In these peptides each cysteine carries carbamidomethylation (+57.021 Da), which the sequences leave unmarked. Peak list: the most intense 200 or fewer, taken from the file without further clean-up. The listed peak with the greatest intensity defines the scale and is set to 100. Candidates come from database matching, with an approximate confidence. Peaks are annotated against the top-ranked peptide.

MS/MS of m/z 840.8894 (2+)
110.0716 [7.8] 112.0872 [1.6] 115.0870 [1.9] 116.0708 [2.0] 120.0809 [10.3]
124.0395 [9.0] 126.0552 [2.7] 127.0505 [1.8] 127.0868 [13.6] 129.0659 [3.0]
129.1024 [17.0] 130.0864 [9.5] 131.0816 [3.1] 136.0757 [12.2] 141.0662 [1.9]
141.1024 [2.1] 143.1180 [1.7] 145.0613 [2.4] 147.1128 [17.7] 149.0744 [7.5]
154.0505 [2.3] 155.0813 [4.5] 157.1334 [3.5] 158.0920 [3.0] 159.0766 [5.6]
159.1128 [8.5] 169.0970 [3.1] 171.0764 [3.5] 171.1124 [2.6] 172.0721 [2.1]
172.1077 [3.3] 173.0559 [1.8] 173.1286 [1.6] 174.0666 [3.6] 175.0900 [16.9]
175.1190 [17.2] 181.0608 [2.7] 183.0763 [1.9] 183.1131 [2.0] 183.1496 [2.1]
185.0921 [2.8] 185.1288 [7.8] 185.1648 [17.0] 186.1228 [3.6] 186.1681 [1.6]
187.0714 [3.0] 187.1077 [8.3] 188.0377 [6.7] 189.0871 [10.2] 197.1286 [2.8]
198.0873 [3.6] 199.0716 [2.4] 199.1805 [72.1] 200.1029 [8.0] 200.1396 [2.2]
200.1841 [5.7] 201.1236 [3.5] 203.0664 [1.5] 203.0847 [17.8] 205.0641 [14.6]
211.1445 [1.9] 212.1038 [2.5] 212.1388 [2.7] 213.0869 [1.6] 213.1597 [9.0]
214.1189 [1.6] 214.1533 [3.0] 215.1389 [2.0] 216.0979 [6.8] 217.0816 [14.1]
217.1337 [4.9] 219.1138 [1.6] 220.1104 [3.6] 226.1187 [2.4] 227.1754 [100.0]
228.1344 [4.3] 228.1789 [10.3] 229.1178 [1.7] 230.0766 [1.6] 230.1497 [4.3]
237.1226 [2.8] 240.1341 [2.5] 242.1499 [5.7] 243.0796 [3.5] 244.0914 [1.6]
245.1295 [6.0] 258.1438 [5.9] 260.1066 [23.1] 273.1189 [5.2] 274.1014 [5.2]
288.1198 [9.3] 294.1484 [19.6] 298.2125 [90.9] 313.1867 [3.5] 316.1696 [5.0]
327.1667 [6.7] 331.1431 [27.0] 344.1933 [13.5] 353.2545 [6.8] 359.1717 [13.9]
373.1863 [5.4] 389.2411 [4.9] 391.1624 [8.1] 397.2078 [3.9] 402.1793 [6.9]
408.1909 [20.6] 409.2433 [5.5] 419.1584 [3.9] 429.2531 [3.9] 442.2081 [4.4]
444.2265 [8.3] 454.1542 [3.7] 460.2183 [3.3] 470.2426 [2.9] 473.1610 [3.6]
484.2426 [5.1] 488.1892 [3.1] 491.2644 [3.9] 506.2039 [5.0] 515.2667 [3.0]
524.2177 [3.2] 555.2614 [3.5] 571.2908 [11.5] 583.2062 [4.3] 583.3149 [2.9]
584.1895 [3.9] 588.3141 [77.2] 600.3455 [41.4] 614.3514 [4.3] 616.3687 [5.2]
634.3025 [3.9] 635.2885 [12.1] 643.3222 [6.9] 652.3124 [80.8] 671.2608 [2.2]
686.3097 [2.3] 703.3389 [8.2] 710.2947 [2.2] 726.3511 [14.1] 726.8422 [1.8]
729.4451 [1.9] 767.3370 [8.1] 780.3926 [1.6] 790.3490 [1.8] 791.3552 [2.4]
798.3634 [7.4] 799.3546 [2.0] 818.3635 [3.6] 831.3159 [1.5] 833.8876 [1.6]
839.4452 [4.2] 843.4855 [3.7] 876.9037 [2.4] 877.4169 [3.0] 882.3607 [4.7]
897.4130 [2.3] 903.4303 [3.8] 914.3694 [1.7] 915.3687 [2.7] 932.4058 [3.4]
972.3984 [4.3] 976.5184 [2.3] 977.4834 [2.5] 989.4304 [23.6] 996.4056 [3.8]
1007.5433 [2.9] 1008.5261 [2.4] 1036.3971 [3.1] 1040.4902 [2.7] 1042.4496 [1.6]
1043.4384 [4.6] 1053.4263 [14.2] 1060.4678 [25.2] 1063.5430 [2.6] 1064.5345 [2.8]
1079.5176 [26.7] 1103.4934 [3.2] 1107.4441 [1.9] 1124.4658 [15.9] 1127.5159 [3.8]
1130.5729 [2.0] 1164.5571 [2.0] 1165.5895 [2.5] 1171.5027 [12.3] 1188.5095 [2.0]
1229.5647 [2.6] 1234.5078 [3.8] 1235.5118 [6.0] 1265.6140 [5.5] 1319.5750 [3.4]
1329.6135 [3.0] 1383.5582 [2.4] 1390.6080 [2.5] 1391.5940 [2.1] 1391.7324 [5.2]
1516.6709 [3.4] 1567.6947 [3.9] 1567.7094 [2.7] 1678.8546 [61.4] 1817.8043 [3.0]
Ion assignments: 147.1128 = y(1); 294.1484 = y(2); 408.1909 = y(3); 555.2614 = y(4); 652.3124 = y(5); 767.3370 = y(6); 882.3607 = y(7); 996.4056 = y(8); 1053.4263 = y(9); 1124.4658 = y(10); 1383.5582 = y(12); 1567.6947 = y(14); 227.1754 = b(2); 298.2125 = b(3); 429.2531 = b(4); 129.1024 = y(1)-H2O; 130.0864 = y(1)-NH3; 230.1497 = y(2)-CH4SO; 344.1933 = y(3)-CH4SO; 391.1624 = y(3)-NH3; 491.2644 = y(4)-CH4SO; 588.3141 = y(5)-CH4SO; 635.2885 = y(5)-NH3; 703.3389 = y(6)-CH4SO; 818.3635 = y(7)-CH4SO; 932.4058 = y(8)-CH4SO; 989.4304 = y(9)-CH4SO; 1036.3971 = y(9)-NH3; 1060.4678 = y(10)-CH4SO; 1107.4441 = y(10)-NH3; 1234.5078 = y(11)-H2O; 1319.5750 = y(12)-CH4SO; 1390.6080 = y(13)-CH4SO; 897.4130 = b(9)-NH3; 199.1805 = a(2); 316.1696 = int(LAM); 331.1431 = int(AMQ); 359.1717 = int(PFN); 402.1793 = int(AMQA); 444.2265 = int(LAMQ); 506.2039 = int(PFNM(+15.99)); 120.0809 = imm F; 200.1841 = a(2)+i; 228.1789 = b(2)+i
Potential peptides:
1. LLAMQAGNDDPFNM(+15.99)K, secure
Calculated mass: 1679.7647 Da
Precursor mass error: -0.3 ppm
Share of listed intensity explained: 49%
Bonds covered: 14 of 14
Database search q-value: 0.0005
Organism: Spodoptera frugiperda

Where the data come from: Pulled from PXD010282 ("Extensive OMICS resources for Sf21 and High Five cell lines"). Organisms in this study: Spodoptera frugiperda and Trichoplusia ni. The sample: strain: Sf21; material: cells; extract: tryptic peptides, high pH reversed-phase prefractionated; method: MaxQuant Andromeda peak list, HCD FTMS. Cleavage enzyme: trypsin. The software merged each recognised isotope cluster into one peak at charge 1.